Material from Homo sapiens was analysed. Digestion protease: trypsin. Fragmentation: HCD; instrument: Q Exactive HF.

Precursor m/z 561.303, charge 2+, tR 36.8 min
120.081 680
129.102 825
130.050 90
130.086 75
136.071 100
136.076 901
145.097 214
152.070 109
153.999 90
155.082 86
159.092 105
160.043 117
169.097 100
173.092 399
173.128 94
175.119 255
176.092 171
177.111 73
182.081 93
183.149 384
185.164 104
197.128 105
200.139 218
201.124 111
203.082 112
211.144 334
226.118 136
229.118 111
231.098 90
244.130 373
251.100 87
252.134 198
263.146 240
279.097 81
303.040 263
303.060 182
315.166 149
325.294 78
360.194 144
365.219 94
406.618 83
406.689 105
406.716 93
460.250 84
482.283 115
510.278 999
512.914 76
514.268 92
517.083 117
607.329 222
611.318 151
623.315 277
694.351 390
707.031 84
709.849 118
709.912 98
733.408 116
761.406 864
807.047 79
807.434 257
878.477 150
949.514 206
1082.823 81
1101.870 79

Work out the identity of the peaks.
175.119: y1 +R
460.250: y4 +GLD
623.315: y5 +Y
694.351: y6 +A
807.434: y7 +I
878.477: y8 +A
949.514: y9 +A
173.092: b2 +TA
244.130: b3 +A
315.166: b4 +A
155.082: b2-H2O
226.118: b3-H2O
145.097: a2
136.076: imm(Y)

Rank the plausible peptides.
TAAAIAYGLDR
Assignment confidence: 99%

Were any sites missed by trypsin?
Zero.

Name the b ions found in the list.
b2, b3 and b4.

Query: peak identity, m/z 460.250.
m/z 460.250 is y4: the last 4 residues (GLDR), charge 1+.